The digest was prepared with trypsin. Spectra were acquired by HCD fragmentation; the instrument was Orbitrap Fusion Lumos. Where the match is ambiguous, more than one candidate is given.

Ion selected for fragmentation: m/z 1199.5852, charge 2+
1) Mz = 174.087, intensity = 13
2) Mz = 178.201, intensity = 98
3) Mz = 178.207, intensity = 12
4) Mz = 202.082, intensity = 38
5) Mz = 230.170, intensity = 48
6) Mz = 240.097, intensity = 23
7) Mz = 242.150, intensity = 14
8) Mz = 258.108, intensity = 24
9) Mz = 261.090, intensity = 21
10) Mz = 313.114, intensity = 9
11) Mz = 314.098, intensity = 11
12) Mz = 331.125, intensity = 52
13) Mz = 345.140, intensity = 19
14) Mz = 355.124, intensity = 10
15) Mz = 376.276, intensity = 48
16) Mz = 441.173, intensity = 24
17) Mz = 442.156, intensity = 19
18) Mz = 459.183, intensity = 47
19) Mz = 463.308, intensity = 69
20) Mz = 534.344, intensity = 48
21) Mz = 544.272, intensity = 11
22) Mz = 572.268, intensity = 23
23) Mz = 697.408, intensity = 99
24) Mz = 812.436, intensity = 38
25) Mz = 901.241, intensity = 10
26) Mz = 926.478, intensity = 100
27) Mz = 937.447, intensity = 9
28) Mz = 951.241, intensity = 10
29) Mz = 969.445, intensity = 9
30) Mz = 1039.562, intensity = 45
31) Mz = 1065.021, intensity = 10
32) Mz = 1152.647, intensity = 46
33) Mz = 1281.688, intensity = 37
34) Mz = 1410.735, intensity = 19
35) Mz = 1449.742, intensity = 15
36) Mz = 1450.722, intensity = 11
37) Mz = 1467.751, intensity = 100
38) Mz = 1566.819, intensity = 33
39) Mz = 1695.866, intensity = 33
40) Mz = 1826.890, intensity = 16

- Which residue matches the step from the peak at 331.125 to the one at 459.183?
  The step is 128.058; glutamine (Q) has residue mass 128.059 and matches it.

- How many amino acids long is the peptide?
  The peptide has 19 residues.

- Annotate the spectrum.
  174.09 [a2]; 202.08 [b2]; 230.17 [intact tag]; 240.10 [int. EQ-H2O]; 242.15 [int. QI]; 258.11 [int. EQ]; 261.09 [int. ME]; 313.11 [b3-H2O]; 314.10 [b3-NH3]; 331.13 [b3]; 345.14 [int. SEQ]; 376.28 [y1]; 441.17 [b4-H2O]; 442.16 [b4-NH3]; 459.18 [b4]; 463.31 [y2]; 534.34 [y3]; 544.27 [a5]; 572.27 [b5]; 697.41 [y4]; 812.44 [y5]; 926.48 [y6]; 1039.56 [y7]; 1152.65 [y8]; 1281.69 [y9]; 1410.74 [y10]; 1449.74 [y11-H2O]; 1450.72 [y11-NH3]; 1467.75 [y11]; 1566.82 [y12]; 1695.87 [y13]; 1826.89 [y14]

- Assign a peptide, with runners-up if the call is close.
  NSEQIMEVGEELINDYASK[TMT6plex] 0.99